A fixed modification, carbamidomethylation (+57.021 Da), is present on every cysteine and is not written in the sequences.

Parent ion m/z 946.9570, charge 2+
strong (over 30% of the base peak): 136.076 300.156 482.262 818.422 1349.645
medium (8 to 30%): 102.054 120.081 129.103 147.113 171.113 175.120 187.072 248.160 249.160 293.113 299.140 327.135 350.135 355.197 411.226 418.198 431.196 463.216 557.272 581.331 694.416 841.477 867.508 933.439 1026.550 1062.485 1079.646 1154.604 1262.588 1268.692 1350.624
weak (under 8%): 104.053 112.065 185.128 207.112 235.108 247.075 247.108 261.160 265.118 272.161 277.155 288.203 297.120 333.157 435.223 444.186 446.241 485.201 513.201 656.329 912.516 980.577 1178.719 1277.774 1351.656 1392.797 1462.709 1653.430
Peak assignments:
- imm. E, 102.054
- imm. M, 104.053
- imm. F, 120.081
- imm. Y, 136.076
- y_1, 175.120
- b_2, 185.128
- int AD, 187.072
- int DM, 247.075
- int FI, 261.160
- a_3, 272.161
- y_2, 288.203
- int YY-CO, 299.140
- b_3, 300.156
- int YY, 327.135
- b_4, 431.196
- y_6, 818.422
- y_7, 933.439
- y_8, 1062.485
- y_10, 1262.588
- y_11, 1349.645
- y_12, 1462.709
Interpretation: LADMISSIEN[Deamidated]GYYFIR (very strong, 99%)
Chemical formula: C86H129N19O27S; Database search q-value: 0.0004; Source protein: TldD/PmbA (TPE_2187, S6A4Q5); Precursor neutral mass: 1891.899 Da

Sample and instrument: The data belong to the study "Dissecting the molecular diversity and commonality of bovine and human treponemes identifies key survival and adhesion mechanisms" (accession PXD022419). The sample: organism: Treponema pedis; material: cell pellet. The protease used was trypsin. The data come from Q Exactive.